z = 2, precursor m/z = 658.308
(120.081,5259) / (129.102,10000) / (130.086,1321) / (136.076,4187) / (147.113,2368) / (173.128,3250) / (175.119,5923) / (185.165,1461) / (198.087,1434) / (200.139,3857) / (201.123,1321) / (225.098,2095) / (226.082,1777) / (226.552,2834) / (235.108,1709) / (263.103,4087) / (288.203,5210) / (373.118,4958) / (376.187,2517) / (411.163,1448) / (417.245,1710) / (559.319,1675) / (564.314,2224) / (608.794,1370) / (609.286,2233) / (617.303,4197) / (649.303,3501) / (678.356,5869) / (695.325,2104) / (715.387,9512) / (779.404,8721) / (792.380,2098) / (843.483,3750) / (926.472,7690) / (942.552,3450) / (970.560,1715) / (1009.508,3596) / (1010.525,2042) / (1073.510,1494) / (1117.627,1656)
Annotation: 175.119 = y1, 288.203 = y2, 417.245 = y3, 564.314 = y4, 678.356 = y5, 779.404 = y6, 926.472 = y7, 1073.510 = y8, 1009.508 = y8-CH4SO, 225.098 = b2-H2O, 226.082 = b2-NH3, 373.118 = b3-NH3, 649.303 = precursor-H2O^2, 120.081 = F immonium
ID: QNM[+15.9949]FTNFEIR - very strong
Modifications: oxidation on M3; Calculated monoisotopic mass: 1314.6027 Da; Bond coverage: 8 of 9; Protein's organism: Fervidobacterium pennivorans; Precursor neutral mass: 1314.601 Da; Order taken from the database: Q1-N2

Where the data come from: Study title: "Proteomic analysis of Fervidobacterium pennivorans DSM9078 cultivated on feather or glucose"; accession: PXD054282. Derived from Fervidobacterium pennivorans DSM 9078. Sample conditions: strain: DSM 9078; genome: CP003260. The proteins had been digested by trypsin. Acquired on Orbitrap Exploris 480.